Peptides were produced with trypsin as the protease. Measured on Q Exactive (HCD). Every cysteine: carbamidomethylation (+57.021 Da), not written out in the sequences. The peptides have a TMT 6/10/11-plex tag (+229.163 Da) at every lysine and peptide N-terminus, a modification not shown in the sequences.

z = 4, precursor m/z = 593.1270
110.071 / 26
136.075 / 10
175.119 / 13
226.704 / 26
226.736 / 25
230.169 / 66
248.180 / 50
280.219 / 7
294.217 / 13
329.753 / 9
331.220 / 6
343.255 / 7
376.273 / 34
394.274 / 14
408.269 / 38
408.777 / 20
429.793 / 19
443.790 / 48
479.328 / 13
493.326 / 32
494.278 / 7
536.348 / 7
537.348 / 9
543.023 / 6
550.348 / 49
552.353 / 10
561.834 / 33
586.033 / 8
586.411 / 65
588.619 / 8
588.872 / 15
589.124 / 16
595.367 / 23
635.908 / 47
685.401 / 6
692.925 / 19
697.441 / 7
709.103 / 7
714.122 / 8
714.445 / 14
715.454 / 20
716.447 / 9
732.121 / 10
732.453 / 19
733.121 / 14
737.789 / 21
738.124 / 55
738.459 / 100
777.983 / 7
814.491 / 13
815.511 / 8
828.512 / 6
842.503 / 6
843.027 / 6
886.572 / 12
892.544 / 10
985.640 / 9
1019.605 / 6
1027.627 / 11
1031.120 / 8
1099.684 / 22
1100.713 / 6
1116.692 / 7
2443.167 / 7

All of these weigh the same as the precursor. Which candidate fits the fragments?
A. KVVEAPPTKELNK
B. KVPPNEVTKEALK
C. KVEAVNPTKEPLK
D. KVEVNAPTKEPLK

Best fit: C
The b and y ions that match come to 7 for A, 3 for B, 18 for C and 14 for D.

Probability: 0.99
Ion assignments:
- 376.273: y(1)
- 586.411: y(3)
- 715.454: y(4)
- 635.908: y(7)++
- 692.925: y(8)++
- 777.983: y(10)++
- 842.503: y(11)++
- 294.217: b(1)++
- 408.269: b(3)++
- 886.572: b(4)
- 443.790: b(4)++
- 985.640: b(5)
- 493.326: b(5)++
- 1099.684: b(6)
- 550.348: b(6)++
- 552.353: b(9)+++
- 892.544: b(10)++
- 595.367: b(10)+++
- 697.441: y(4)-H2O
- 588.619: precursor-H2O++++
- 588.872: precursor-NH3++++
- 685.401: internal PTKE
- 230.169: whole tag
- 408.777: b(3)++ isotope
- 589.124: precursor-NH3++++ isotope
- 716.447: y(4) isotope